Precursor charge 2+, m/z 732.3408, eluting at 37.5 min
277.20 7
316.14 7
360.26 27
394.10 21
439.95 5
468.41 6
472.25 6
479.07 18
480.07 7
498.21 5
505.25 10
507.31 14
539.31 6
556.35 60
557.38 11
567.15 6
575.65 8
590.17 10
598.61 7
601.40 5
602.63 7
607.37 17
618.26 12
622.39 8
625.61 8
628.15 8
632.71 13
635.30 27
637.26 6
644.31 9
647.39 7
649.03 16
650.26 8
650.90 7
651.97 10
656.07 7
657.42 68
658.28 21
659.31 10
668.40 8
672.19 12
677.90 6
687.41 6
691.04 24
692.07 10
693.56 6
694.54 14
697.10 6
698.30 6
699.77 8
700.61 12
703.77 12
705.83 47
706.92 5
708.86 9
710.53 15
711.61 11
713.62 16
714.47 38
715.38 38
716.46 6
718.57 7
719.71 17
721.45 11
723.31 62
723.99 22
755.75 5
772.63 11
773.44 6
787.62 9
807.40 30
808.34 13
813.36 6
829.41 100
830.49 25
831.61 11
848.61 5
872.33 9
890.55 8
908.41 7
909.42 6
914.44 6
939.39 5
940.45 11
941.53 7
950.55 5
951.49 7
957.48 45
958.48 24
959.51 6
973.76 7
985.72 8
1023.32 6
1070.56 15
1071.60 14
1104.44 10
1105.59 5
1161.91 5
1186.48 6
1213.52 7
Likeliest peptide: YN(+0.98)DLQGDTPVGQR (probable, 95%)
Modifications: deamidation on N2
Formula: C61H94N18O24
Calculated mass: 1462.6688 Da
Intensity explained: 46%
Bond coverage: 7 of 12
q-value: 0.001
Neutral mass: 1462.667 Da
Residues the ladder does not order: N2-D3, G6-D7, P9-V10, G11-R13
Ion assignments: [(360.26, "y3+"), (394.10, "b3+"), (507.31, "b4+"), (539.31, "y5-NH3+"), (556.35, "y5+"), (557.38, "y5+ iso1"), (607.37, "a5+"), (618.26, "b5-NH3+"), (635.30, "b5+"), (650.90, "y12++"), (657.42, "y6+"), (658.28, "y6+ iso1"), (723.31, "p-H2O++"), (807.40, "b7+"), (808.34, "b7+ iso1"), (829.41, "y8+"), (830.49, "y8+ iso1"), (908.41, "b8+"), (940.45, "y9-NH3+"), (941.53, "y9-NH3+ iso1"), (957.48, "y9+"), (958.48, "y9+ iso1"), (1070.56, "y10+"), (1104.44, "b10+"), (1105.59, "b10+ iso1")]

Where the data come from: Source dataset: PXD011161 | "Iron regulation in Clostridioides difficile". This one is from Clostridioides difficile 050-P50-2011. Sample details: material: cells (cytoplasmic proteome); genotype: wild type; treatment: low iron; dose: 0.2 µM iron; time: exponential growth phase; medium: Clostridium difficile minimal medium (CDMM). Digested with trypsin. Acquisition: CID on LTQ Orbitrap Elite. MS2 resolution: low (0.5 m/z tolerance).